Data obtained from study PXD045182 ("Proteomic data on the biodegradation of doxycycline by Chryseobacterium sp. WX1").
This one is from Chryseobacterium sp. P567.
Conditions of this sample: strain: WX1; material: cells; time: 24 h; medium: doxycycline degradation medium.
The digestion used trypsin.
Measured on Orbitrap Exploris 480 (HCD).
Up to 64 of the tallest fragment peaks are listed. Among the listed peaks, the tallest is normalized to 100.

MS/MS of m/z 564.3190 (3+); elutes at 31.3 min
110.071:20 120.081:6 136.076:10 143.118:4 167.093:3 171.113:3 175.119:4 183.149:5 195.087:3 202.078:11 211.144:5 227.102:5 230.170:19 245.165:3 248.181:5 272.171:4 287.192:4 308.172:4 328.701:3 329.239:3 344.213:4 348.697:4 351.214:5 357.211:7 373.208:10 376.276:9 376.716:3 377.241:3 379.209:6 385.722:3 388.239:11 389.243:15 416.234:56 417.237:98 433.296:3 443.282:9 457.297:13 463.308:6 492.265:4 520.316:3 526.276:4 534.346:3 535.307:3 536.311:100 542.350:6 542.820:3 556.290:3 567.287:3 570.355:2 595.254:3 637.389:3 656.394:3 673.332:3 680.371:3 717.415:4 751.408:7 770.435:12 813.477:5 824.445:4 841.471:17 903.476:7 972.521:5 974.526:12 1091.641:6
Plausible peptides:
* (+229.16)-VNVNGGAVALGHPLGS (50%)
* (+229.16)-VNVNGGAVAIGHPLGS (50%)
Neutral mass: 1689.935 Da
Fragment matches (first sequence): 110.071 Imm-H, 230.170 cleaved tag, 841.471 b7, 770.435 b6, 373.208 y4, 443.282 b2, 751.408 y8, 542.350 b3, 813.477 a7, 824.445 b7-NH3, 656.394 b4, 567.287 y6, 680.371 y7, 329.239 b1